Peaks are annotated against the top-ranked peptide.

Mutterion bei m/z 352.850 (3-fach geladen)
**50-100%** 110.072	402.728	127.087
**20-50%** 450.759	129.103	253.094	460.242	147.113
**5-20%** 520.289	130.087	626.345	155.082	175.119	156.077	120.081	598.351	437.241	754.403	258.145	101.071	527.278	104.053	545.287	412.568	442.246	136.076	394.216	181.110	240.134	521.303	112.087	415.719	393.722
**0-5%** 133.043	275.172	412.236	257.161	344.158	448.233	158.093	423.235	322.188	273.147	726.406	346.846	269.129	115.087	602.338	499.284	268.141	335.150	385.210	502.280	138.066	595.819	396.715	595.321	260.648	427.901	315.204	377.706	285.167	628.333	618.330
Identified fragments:
175.119 → y1+
322.188 → y2+
423.235 → y3+
520.289 → y4+
260.648 → y4++
402.728 → y6++
460.242 → y7++
253.094 → b2+
269.129 → b4++
158.093 → y1-NH3+
502.280 → y4-H2O+
393.722 → y6-H2O++
394.216 → y6-NH3++
346.846 → parent-H2O+++
285.167 → internal-QR
101.071 → immonium Q
110.072 → immonium H
112.087 → immonium R-NH3
120.081 → immonium F
Sequence: HN[+0.9840]QRPTFR
Match probability: 0.99
Other possibilities: none in contention
Modified residues: deamidation on N2 | Chemical formula: C45H69N17O13 | Monoisotopic mass: 1055.5261 Da | Explained intensity: 43% | Bonds covered: 6 of 7 | Neutral mass: 1055.528 Da | Residues whose order the peaks leave open: Q3-R4

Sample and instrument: The analysed material came from Homo sapiens. Sample conditions: material: cell line. The protease used was trypsin. MS2 fragmentation method: HCD.